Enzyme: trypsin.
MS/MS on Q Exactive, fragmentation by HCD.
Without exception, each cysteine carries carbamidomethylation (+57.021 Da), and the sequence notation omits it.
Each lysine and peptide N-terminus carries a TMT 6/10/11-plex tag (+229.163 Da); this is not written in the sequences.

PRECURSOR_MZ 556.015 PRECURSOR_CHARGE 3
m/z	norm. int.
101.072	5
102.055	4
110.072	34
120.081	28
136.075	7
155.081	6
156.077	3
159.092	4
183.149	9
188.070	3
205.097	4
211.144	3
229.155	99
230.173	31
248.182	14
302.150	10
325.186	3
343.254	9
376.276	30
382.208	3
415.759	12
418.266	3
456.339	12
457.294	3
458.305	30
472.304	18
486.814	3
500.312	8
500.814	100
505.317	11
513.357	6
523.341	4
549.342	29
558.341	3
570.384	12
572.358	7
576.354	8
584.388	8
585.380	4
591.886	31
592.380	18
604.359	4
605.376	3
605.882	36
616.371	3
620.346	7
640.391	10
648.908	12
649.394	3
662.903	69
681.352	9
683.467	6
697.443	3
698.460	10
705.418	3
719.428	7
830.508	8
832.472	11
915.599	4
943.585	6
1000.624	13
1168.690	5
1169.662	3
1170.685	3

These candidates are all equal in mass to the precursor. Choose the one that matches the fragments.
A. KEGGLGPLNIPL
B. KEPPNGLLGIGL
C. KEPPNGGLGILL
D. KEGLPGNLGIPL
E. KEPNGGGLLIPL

It's A: KEGGLGPLNIPL.

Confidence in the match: 99%
Fragment ions: 102.055 immonium E, 155.081 int(GP), 211.144 y2-H2O+, 229.155 y2+, 325.186 int(PLN), 382.208 int(GPLN), 415.759 b4++, 472.304 b5++, 500.814 b6++, 549.342 b7++, 605.882 b8++, 649.394 y6-NH3+, 662.903 b9++, 698.460 b2-H2O+, 830.508 b4+, 915.599 a5+, 943.585 b5+, 1000.624 b6+